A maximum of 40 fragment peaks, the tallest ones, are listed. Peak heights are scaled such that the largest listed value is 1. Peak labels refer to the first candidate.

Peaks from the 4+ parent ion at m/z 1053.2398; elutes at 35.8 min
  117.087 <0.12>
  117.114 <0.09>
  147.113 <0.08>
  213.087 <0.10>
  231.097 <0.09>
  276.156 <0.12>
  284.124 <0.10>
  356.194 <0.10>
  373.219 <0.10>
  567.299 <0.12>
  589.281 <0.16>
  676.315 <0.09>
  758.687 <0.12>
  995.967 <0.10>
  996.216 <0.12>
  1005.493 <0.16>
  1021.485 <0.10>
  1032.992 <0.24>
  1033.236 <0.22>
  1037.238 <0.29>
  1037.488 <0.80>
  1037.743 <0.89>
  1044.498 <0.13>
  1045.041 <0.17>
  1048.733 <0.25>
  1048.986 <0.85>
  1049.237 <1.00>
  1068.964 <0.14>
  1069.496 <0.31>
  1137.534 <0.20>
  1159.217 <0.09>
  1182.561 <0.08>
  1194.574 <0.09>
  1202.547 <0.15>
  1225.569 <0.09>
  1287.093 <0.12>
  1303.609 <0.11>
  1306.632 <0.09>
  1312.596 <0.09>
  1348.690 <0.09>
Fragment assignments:
- 147.113: y(1)
- 276.156: y(2)
- 589.281: y(5)
- 676.315: y(6)
- 1137.534: y(19)^2
- 758.687: y(19)^3
- 1287.093: y(22)^2
- 1182.561: y(31)^3
- 1225.569: y(32)^3
- 1303.609: y(34)^3
- 231.097: b(2)
- 1005.493: b(9)
- 1037.488: b(19)^2
- 213.087: b(2)-18
- 284.124: b(3)-18
- 1037.238: p-64^4
- 1048.733: p-18^4
- 1048.986: p-17^4
- 1049.237: p-17^4 isotope
First choice: ETASFEALRPSSDM[Oxidation]VGLEHAFNLATRENEEWSPSEEK 0.90
Molecular formula: C180H273N49O66S | Theoretical neutral mass: 4208.9233 Da | Mass error: +1.6 ppm | Explained intensity: 58% | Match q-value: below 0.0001 | Protein match: 30S ribosomal protein S1 (Amuc_0247, B2UME1) | Protein positions: 526-562 | Organism: Akkermansia muciniphila | Neutral mass: 4208.930 Da | Residues whose order the peaks leave open: E1-T2, S4-F5, A7-R9, P10-V15, G16-E18, A20-W31, P33-E35

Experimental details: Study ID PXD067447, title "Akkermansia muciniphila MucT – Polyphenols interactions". Species sampled: Akkermansia muciniphila ATCC BAA-835. Conditions of this sample: strain: MucT (ATCC BAA-835); material: cells; medium: basal medium; treatment: vehicle control; time: 12 h. The proteins were cleaved with trypsin. Spectra were recorded on Orbitrap Exploris 480 using HCD fragmentation.